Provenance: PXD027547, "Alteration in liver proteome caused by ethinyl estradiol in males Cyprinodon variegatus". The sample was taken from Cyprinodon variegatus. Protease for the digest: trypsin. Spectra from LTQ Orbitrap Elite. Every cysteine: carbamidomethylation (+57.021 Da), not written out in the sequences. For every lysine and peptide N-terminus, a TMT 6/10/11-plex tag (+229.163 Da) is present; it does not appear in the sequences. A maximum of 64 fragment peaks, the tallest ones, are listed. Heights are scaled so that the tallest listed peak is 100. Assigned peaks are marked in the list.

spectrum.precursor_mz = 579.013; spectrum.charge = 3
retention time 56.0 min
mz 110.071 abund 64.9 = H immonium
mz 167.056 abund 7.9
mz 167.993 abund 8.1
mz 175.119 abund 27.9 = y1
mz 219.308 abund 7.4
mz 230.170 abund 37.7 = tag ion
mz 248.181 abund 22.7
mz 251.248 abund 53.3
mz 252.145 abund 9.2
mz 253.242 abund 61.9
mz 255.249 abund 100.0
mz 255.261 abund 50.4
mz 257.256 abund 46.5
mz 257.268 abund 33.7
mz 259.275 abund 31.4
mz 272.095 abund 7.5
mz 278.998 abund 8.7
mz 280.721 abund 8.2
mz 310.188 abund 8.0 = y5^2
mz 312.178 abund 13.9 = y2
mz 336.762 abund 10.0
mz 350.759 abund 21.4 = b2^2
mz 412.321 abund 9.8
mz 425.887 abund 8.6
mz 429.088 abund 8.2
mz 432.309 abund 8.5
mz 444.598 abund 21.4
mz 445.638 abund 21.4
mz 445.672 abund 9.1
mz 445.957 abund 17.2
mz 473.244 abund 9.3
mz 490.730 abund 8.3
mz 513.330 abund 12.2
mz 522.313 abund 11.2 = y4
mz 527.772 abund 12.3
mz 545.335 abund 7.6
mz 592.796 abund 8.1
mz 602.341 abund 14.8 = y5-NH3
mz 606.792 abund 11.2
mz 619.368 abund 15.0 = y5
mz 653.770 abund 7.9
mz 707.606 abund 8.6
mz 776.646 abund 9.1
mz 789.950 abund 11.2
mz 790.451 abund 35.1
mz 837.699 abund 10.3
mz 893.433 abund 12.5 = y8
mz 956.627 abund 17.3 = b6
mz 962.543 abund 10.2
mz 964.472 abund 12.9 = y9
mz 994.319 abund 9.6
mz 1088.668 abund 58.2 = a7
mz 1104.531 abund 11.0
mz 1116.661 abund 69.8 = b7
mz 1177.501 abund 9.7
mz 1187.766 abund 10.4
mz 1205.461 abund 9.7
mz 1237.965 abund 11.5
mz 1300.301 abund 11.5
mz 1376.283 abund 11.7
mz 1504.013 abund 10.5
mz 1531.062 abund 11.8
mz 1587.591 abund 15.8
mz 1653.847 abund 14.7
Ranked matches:
1. KLAAGGCPPIHR - firm, 99%
PTMs: only the fixed ones
Formula: C71[13C]8H133N21[15N]2O18S
Calculated monoisotopic mass: 1734.0129 Da
Explained intensity: 31%
Measured neutral mass: 1734.017 Da
Order not shown by the fragments: K1-L2, P9-I10